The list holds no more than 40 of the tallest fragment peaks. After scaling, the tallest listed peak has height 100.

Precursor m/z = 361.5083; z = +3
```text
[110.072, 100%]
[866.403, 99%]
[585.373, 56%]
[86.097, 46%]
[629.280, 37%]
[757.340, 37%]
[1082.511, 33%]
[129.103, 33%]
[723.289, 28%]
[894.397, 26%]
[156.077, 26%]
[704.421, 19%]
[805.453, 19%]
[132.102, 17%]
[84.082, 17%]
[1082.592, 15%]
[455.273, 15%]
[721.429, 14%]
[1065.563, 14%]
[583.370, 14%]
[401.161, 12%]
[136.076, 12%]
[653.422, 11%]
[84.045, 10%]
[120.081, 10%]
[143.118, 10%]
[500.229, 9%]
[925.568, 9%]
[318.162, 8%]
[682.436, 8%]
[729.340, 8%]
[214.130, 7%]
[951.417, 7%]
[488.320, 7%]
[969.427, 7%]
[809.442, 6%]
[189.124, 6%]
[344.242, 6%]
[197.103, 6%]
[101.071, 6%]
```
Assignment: HRYGDQHGL
Certainty: 98%
Mods: none
Formula: C46H67N17O14
Monoisotopic mass: 1081.5053 Da
Precursor error: -2.1 ppm
Explained intensity: 54%
Cleavages seen: 4 of 8
Protein's organism: Homo sapiens
Order not shown by the fragments: H1-D5
Identified fragments:
```text
[110.072, 100%] "imm(H)"
[866.403, 99%] "a7"
[585.373, 56%] "none"
[86.097, 46%] "imm(L/I)"
[629.280, 37%] "b5"
[757.340, 37%] "b6"
[1082.511, 33%] "p"
[129.103, 33%] "none"
[723.289, 28%] "none"
[894.397, 26%] "b7"
[156.077, 26%] "none"
[704.421, 19%] "none"
[805.453, 19%] "none"
[132.102, 17%] "y1"
[84.082, 17%] "none"
[1082.592, 15%] "none"
[455.273, 15%] "none"
[721.429, 14%] "none"
[1065.563, 14%] "none"
[583.370, 14%] "none"
[401.161, 12%] "none"
[136.076, 12%] "imm(Y)"
[653.422, 11%] "none"
[84.045, 10%] "imm(Q-NH3)"
[120.081, 10%] "none"
[143.118, 10%] "none"
[500.229, 9%] "none"
[925.568, 9%] "none"
[318.162, 8%] "none"
[682.436, 8%] "none"
[729.340, 8%] "a6"
[214.130, 7%] "none"
[951.417, 7%] "b8"
[488.320, 7%] "none"
[969.427, 7%] "none"
[809.442, 6%] "none"
[189.124, 6%] "y2"
[344.242, 6%] "none"
[197.103, 6%] "none"
[101.071, 6%] "imm(Q)"
```

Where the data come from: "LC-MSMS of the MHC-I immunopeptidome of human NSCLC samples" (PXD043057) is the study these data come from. The sample derives from Homo sapiens. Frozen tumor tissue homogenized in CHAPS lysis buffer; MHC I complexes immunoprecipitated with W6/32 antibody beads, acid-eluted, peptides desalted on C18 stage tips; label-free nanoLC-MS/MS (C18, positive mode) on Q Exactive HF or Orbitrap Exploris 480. Sample details: material: lung tumor tissue; clinical group: non-small cell lung carcinoma; extract: MHC class I immunoprecipitation (W6/32), eluted peptides. Protease: none.